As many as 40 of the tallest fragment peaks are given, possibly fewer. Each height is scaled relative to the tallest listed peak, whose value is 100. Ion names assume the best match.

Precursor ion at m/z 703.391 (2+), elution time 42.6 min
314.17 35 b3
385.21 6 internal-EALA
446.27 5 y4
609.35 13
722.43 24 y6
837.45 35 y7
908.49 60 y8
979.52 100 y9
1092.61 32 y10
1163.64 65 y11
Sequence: LEALAADLYALSR, high, 99%
Mods: none
Chemical formula: C63H104N16O20
Monoisotopic mass: 1404.7613 Da
Share of listed intensity explained: 96%
Bond coverage: 7 of 12
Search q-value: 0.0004
Stretches of unproven order: L1-E2, L8-Y9, A10-R13

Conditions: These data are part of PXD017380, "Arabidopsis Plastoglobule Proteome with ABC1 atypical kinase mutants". Species: Arabidopsis thaliana. Conditions of this sample: strain: Col-0; time: 2.5 weeks growth; medium: soil, 16 hour photoperiod. Proteins were subjected to digestion with trypsin. Source instrument: Q Exactive.